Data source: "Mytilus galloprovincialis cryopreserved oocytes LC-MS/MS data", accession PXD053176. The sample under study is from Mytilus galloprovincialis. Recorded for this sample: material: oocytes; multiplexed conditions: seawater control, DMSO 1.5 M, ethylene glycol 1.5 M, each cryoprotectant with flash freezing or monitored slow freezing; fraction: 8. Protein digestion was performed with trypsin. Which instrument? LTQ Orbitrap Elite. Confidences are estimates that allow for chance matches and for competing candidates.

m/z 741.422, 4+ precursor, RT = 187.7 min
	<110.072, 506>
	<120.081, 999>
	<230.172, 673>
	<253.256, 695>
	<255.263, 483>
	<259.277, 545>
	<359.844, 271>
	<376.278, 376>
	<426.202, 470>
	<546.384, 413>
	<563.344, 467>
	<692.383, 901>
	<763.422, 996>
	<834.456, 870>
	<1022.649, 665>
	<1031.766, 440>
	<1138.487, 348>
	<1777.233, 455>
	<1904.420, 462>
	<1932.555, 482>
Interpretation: (+229.16)-SVFEAAFPVNDVINAHYSILGLK(+229.16)
Probability: 0.90
Mods: a TMT 6/10/11-plex tag on the N-terminus and a TMT 6/10/11-plex tag on K23
Chemical formula: C133[13C]8H218N30[15N]2O37
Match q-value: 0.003
Assignments: y1 at 376.278, y3 at 546.384, y7 at 1022.649, b3 at 563.344, b4 at 692.383, b5 at 763.422, b6 at 834.456, internal PVND at 426.202, imm. H at 110.072, imm. F at 120.081, cleaved tag at 230.172